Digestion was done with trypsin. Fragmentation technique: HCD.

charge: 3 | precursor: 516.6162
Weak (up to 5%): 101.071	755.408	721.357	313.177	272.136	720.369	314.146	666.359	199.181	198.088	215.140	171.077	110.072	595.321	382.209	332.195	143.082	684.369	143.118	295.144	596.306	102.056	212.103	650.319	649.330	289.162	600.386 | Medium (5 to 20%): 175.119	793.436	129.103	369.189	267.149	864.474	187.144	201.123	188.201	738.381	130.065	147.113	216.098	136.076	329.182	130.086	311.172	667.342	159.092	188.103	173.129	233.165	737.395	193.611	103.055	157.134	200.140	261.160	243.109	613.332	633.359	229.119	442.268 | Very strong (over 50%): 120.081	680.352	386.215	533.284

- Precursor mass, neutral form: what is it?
  By the relation M = (m/z − 1.00728) × 3, M is 1546.827 Da.

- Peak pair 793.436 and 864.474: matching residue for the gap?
  Spacing 71.038 -> alanine (A), residue mass 71.037.

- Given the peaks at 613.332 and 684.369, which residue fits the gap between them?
  The gap amounts to 71.037; the matching residue is alanine (A) at residue mass 71.037.

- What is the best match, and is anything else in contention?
  NTLLNGAAIFFPNR
Estimated confidence: 99%

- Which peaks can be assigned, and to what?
  120.081 F immonium, 143.082 int(AA), 175.119 y1, 187.144 int(TL-CO), 188.103 a2, 193.611 y3²⁺, 198.088 b2-H2O, 212.103 int(PN), 215.140 int(TL), 216.098 b2, 233.165 int(IF-CO), 243.109 int(NGA), 261.160 int(IF), 267.149 y4²⁺, 272.136 y2-NH3, 289.162 y2, 295.144 int(FF), 311.172 b3-H2O, 314.146 int(NGAA), 329.182 b3, 332.195 int(AIF), 369.189 y3-NH3, 386.215 y3, 442.268 b4, 533.284 y4, 595.321 b6-H2O, 596.306 b6-NH3, 613.332 b6, 666.359 b7-H2O, 667.342 b7-NH3, 680.352 y5, 684.369 b7, 737.395 b8-H2O, 738.381 b8-NH3, 755.408 b8, 793.436 y6, 864.474 y7

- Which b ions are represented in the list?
  b2, b3, b4, b6, b7 and b8.